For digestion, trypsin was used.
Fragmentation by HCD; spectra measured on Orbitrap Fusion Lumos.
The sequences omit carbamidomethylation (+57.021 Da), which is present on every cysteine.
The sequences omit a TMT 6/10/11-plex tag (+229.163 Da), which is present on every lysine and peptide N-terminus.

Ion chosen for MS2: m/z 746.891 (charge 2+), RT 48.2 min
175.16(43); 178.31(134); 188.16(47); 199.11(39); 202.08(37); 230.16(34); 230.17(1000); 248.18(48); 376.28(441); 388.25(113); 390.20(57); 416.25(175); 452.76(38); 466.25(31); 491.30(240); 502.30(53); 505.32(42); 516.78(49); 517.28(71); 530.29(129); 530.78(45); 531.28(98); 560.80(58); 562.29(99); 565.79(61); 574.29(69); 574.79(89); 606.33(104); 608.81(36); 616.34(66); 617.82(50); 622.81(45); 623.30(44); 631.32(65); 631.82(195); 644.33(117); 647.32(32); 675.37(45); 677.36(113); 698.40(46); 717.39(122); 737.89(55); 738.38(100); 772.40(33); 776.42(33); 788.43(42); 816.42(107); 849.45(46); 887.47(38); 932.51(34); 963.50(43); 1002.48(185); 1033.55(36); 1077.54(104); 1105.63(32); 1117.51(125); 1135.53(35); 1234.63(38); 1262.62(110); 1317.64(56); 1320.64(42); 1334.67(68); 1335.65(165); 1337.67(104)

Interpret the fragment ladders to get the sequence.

For the precursor at m/z 746.891 in charge state 2+, the neutral mass is 1491.767 Da.

In the y series, reading runs from the C-terminus and begins at water plus a proton (19.018):
y1 376.28: +357.26 = K(+229.16)
y2 491.30: +115.02 = D
y3 606.33: +115.03 = D
y4 677.36: +71.03 = A
y6 849.45: +172.09 = possibly A + T (order not shown)
y7 963.50: +114.05 = N
y8 1077.54: +114.04 = N
The gap from the last y ion to the whole peptide (MH+) is 415.23, which corresponds to W with the terminal +229.16

From a start of one proton (1.007), the b ions read from the N-terminal end:
b1 416.25: +415.24 = W with the terminal +229.16
b2 530.29: +114.04 = N
b3 644.33: +114.04 = N
b5 816.42: +172.09 = possibly A + T (order not shown)
b6 887.47: +71.05 = A
b7 1002.48: +115.01 = D
b8 1117.51: +115.03 = D
Difference between MH+ less water and the last b ion: 357.25 = K(+229.16)

Combined: WNN<gap 172.09>ADDK. These steps give only the mass of each gap.

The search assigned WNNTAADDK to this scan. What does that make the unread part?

- TA: calculated 172.085, observed 172.09
Whole peptide: calculated 1491.772 Da, measured 1491.767.

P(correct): 0.99
Fragment assignments: 376.28 y1; 491.30 y2; 606.33 y3; 677.36 y4; 849.45 y6; 963.50 y7; 1077.54 y8; 416.25 b1; 530.29 b2; 644.33 b3; 816.42 b5; 887.47 b6; 1002.48 b7; 1117.51 b8; 388.25 a1; 502.30 a2; 616.34 a3; 788.43 a5; 737.89 parent-H2O^2+; 738.38 parent-NH3^2+; 230.17 tag ion